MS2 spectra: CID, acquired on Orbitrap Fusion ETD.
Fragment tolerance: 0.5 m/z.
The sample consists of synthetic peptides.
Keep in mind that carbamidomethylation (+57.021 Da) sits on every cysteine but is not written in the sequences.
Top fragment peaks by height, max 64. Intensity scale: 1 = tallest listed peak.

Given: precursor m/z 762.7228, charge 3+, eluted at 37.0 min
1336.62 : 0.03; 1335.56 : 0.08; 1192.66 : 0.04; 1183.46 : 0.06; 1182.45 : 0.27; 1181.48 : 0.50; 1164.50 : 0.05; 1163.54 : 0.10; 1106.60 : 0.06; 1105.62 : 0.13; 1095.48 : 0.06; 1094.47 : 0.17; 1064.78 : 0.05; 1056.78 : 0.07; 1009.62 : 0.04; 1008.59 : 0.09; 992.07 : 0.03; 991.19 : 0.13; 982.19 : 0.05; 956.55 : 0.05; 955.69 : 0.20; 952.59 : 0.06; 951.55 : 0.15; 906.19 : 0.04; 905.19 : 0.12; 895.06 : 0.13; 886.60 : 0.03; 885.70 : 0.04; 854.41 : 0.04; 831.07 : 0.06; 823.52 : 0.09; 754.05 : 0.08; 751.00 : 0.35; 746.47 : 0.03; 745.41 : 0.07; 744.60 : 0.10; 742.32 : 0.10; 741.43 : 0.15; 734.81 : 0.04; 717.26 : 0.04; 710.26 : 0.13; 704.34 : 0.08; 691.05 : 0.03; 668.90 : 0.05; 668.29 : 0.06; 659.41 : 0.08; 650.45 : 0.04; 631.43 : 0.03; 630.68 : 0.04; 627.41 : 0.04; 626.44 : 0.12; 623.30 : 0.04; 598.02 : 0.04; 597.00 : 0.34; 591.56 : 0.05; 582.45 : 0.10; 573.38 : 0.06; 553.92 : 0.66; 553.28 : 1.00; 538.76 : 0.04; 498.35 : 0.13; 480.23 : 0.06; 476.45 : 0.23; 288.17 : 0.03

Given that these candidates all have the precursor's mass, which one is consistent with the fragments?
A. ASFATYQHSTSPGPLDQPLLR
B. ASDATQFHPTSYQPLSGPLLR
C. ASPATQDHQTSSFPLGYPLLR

Result: A, ASFATYQHSTSPGPLDQPLLR. How many b and y ions does each candidate match? 28 for A, 6 for B and 7 for C.

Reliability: confident
Assigned peaks:
| m/z | ion |
|---|---|
| 476.45 | y8^2 |
| 498.35 | y4 |
| 538.76 | b10-H2O^2 |
| 553.28 | y10^2 |
| 582.45 | b11-H2O^2 |
| 597.00 | y11^2 |
| 623.30 | b6-H2O |
| 626.44 | y5 |
| 627.41 | y5 iso1 |
| 668.29 | b13^2 |
| 691.05 | y13^2 |
| 710.26 | y19^3 |
| 741.43 | y6 |
| 823.52 | y15^2 |
| 831.07 | b16^2 |
| 854.41 | y7 |
| 895.06 | b17^2 |
| 905.19 | y16^2 |
| 951.55 | y8 |
| 952.59 | y8 iso1 |
| 955.69 | y17^2 |
| 991.19 | y18^2 or b19-H2O^2 |
| 1008.59 | y9 |
| 1009.62 | y9 iso1 |
| 1064.78 | y19^2 |
| 1094.47 | b10 |
| 1095.48 | b10 iso1 |
| 1105.62 | y10 |
| 1106.60 | y10 iso1 |
| 1163.54 | b11-H2O |
| 1181.48 | b11 |
| 1182.45 | b11 iso1 |
| 1192.66 | y11 |
| 1335.56 | b13 |
| 1336.62 | b13 iso1 |